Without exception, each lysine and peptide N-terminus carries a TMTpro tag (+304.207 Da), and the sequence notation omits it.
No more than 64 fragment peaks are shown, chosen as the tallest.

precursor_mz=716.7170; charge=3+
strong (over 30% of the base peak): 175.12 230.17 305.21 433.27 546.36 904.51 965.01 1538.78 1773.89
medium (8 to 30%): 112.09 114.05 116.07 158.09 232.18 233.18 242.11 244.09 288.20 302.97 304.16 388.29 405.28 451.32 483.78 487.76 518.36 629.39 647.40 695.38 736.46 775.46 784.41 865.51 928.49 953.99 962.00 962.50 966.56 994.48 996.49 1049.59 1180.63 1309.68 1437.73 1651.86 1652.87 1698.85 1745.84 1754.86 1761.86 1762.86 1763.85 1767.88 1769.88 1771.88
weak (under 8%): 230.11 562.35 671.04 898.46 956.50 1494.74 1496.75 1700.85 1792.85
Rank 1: QLTQEMM[Oxidation]TEKER, weak, 50% or QLTQEM[Oxidation]MTEKER, weak, 45%
Organism: Homo sapiens | Observed mass: 2147.129 Da
What each peak is (first sequence): 112.09: immonium R-NH3 | 158.09: y(1)-NH3 | 175.12: y(1) | 304.16: y(2) | 305.21: tag ion | 405.28: a(1) | 433.27: b(1) | 483.78: y(5)^2 | 518.36: a(2) | 546.36: b(2) | 629.39: b(3)-H2O | 647.40: b(3) | 695.38: precursor-CH4SO^3 | 736.46: y(3) | 775.46: b(4) | 865.51: y(4) | 904.51: b(5) | 1049.59: y(6)-CH4SO | 1180.63: y(7)-CH4SO | 1309.68: y(8)-CH4SO | 1437.73: y(9)-CH4SO | 1538.78: y(10)-CH4SO | 1651.86: y(11)-CH4SO | 1652.87: y(11)-CH4SO+i | 1698.85: y(11)-NH3

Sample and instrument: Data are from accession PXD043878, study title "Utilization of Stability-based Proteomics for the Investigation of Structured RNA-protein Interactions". Organism of origin: Homo sapiens. Experimental condition: strain: LNCaP; material: nuclear lysate. The digestion used trypsin. Instrument: Orbitrap Exploris 480, HCD.